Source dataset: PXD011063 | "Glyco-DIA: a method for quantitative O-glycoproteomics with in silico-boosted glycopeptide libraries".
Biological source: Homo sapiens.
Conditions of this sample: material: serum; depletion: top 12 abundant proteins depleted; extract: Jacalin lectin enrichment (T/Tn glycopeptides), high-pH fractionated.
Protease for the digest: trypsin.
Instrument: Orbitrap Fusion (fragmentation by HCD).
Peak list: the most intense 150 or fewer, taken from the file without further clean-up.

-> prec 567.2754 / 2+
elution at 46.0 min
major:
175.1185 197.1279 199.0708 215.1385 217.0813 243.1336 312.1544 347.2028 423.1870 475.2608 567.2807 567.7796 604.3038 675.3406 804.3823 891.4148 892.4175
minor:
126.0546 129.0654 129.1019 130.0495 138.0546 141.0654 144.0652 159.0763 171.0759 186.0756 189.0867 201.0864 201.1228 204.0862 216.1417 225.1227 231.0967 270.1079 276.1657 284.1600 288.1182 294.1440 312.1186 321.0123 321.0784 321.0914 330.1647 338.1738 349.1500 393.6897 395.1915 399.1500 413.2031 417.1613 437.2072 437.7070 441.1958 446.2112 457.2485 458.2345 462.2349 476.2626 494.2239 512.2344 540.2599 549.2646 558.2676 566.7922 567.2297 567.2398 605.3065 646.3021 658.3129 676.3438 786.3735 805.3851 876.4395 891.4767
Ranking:
1. ELSEAEQATR (0.99)
Modified residues: none | Elemental formula: C45H76N14O20 | Calculated mass: 1132.5360 Da | Precursor error: +0.2 ppm | Cleavages seen: 8 of 9 | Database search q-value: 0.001 | Protein's organism: Homo sapiens | Precursor neutral mass: 1132.536 Da | Termini: one end was not made by the enzyme | Residues the ladder does not order: E1-L2
Peak annotations: 175.1185 is y1, 189.0867 is int. SE-CO, 199.0708 is int. SE-H2O, 201.0864 is int. EA, 201.1228 is int. LS, 215.1385 is a2, 216.1417 is a2 iso1, 217.0813 is int. SE, 225.1227 is b2-H2O, 243.1336 is b2, 270.1079 is int. SEA-H2O, 276.1657 is y2, 288.1182 is int. SEA, 294.1440 is y5-NH3^2, 312.1544 is b3-H2O, 330.1647 is b3, 338.1738 is y6^2, 347.2028 is y3, 393.6897 is y7-H2O^2, 417.1613 is int. SEAE, 437.2072 is y8-H2O^2, 437.7070 is y8-H2O^2 iso1, 441.1958 is b4-H2O, 446.2112 is y8^2, 457.2485 is y4-H2O, 458.2345 is y4-NH3, 475.2608 is y4, 476.2626 is y4 iso1, 512.2344 is b5-H2O, 558.2676 is precursor-H2O^2, 604.3038 is y5, 605.3065 is y5 iso1, 658.3129 is y6-NH3, 675.3406 is y6, 676.3438 is y6 iso1, 786.3735 is y7-H2O, 804.3823 is y7, 805.3851 is y7 iso1, 891.4148 is y8, 892.4175 is y8 iso1